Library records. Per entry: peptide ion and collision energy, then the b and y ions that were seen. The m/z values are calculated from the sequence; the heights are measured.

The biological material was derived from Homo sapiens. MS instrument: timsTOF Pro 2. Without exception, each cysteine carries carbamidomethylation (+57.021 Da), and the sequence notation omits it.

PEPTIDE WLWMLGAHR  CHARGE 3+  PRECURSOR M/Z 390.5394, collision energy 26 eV
300.171 56 b2
383.215 81 y3
440.236 78 y4
498.250 100 b8++
553.320 87 y5
617.290 86 b4
684.361 78 y6
870.440 47 y7

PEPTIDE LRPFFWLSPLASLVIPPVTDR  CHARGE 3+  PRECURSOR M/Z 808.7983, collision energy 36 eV
342.687 23 y6++
391.194 22 y3
399.229 23 y7++
424.234 31 b6++
490.262 9 y4
524.292 21 b8++
572.819 21 b9++
584.340 20 y11++
587.315 17 y5
629.361 5 b10++
664.879 37 b11++
684.367 100 y6
689.409 18 y13++
708.395 40 b12++
732.925 29 y14++
764.937 21 b13++
797.452 50 y7
814.472 28 b14++
871.014 12 b15++
896.520 32 y8
919.540 14 b16++
960.545 29 b7
1009.604 12 y9
1029.575 13 y18++
1047.577 11 b8
1096.636 18 y10
1167.673 23 y11
1257.714 12 b10
1280.757 9 y12

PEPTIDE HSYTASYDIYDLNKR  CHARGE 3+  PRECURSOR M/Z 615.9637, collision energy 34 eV
303.214 24 y2
323.188 47 y5++
388.162 29 b3
404.719 39 y6++
405.674 53 b7++
417.257 27 y3
463.188 46 b8++
489.209 28 b4
518.775 36 y8++
519.730 45 b9++
530.341 35 y4
560.246 30 b5
600.306 36 y9++
643.822 46 y10++
645.368 59 y5
647.278 100 b6
658.775 23 b11++
679.341 40 y11++
808.431 57 y6
810.342 24 b7
854.912 3 y14++
921.515 26 y7
925.369 42 b8
1036.542 16 y8
1038.453 8 b9
1199.605 21 y9
1286.638 7 y10
1316.543 15 b11

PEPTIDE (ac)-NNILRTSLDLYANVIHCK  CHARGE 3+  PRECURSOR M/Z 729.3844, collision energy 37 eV
421.221 65 y7++
656.355 55 y5
673.350 100 y11++
673.359 55 b11++
708.878 36 b12++
754.421 38 b6
815.433 39 b14++
841.435 78 y7
841.453 35 b7
845.441 55 y14++
954.537 40 b8
1232.609 42 y10
1345.693 32 y11
1345.711 13 b11

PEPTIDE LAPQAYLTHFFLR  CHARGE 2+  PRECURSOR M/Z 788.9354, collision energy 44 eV
282.181 33 b3
410.240 21 b4
435.271 31 y3
481.277 16 b5
582.340 68 y4
644.340 22 b6
719.399 54 y5
757.424 20 b7
820.446 100 y6
933.531 40 y7
1096.594 59 y8
1167.631 43 y9
1295.690 16 y10
1392.742 17 y11
1463.779 18 y12

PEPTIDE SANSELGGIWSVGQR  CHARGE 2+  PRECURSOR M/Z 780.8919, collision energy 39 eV
360.199 57 y3
489.194 100 b5
732.379 98 y6
845.463 68 y7
902.484 11 y8
959.506 71 y9
1015.484 70 b10
1072.590 60 y10
1102.516 55 b11

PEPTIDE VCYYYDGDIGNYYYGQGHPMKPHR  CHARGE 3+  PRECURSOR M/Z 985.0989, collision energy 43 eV
260.106 47 b2
409.231 72 y3
423.170 75 b3
586.233 50 b4
735.857 76 y12++
749.296 76 b5
765.419 90 y6
817.388 31 y13++
864.323 44 b6
874.410 68 y14++
921.345 58 b7
1016.976 57 y17++
1045.487 100 y18++
1103.000 54 y19++
1144.579 38 y10
1184.532 71 y20++
1266.063 85 y21++
1347.595 33 y22++